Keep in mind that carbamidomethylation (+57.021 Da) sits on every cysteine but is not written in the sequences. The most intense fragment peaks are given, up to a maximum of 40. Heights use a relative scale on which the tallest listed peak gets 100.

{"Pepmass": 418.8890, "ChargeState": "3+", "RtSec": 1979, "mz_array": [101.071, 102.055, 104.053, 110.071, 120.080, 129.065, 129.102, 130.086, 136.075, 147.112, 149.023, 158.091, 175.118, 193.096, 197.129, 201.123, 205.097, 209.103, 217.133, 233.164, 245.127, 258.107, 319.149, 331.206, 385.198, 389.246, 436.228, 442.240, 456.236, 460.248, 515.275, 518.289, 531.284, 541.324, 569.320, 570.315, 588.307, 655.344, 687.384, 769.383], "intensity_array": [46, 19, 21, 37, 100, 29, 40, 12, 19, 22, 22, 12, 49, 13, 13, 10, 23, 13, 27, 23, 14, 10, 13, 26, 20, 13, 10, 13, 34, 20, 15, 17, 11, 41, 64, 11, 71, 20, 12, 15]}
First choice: GAPFINHETLR - confident, 99%
Theoretical neutral mass: 1253.6517 Da | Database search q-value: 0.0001 | Residues whose order the peaks leave open: G1-A2, F4-I5, T9-L10
Assignments:
120.080,imm. F
175.118,y1
101.071,a2
110.071,imm. H
129.065,b2
385.198,y6^2
655.344,y5
102.055,imm. E
518.289,y4
515.275,y8^2
769.383,y6
389.246,y3
158.091,y1-NH3

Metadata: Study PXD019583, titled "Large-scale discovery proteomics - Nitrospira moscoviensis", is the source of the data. Sample species: Nitrospira moscoviensis. The peptides come from proteins digested with trypsin. The data come from Q Exactive.